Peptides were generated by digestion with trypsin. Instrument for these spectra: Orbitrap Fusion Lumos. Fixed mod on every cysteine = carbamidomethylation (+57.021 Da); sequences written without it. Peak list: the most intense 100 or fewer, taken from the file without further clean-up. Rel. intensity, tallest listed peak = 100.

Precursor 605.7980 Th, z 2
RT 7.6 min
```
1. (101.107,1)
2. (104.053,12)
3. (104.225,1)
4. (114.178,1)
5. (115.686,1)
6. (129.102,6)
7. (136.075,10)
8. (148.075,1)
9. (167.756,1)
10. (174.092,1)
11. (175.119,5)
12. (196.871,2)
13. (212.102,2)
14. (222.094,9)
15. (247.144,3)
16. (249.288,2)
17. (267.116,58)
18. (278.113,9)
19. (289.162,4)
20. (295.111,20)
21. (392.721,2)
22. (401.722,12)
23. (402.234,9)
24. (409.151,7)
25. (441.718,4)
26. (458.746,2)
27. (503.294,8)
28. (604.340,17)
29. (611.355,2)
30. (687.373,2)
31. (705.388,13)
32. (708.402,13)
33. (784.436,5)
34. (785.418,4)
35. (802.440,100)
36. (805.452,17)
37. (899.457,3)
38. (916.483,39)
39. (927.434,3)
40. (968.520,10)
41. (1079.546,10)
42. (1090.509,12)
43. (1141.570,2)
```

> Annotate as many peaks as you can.
175.119 y1 +R; 289.162 y2 +N; 503.294 y4 +TL; 705.388 y6 +TT; 802.440 y7 +P; 401.722 y7^2; 916.483 y8 +N; 458.746 y8^2; 1079.546 y9 +Y; 295.111 b2 +MY; 409.151 b3 +N; 687.373 y6-H2O; 784.436 y7-H2O; 785.418 y7-NH3; 392.721 y7-H2O^2; 899.457 y8-NH3; 267.116 a2; 212.102 int(NP); 278.113 int(YN); 104.053 immonium M; 136.075 immonium Y

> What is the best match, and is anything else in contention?
1. MYNPTTTLNR (firm, 99%)

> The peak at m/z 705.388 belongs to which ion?
The ion y6 gives the peak at m/z 705.388; it corresponds to the last 6 residues (TTTLNR), charge 1+.

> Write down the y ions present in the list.
y1, y2, y4, y6, y7, y8 and y9.

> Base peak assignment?
It is y7 at m/z 802.440: the last 7 residues (PTTTLNR), charge 1+.

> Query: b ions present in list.
b2 and b3.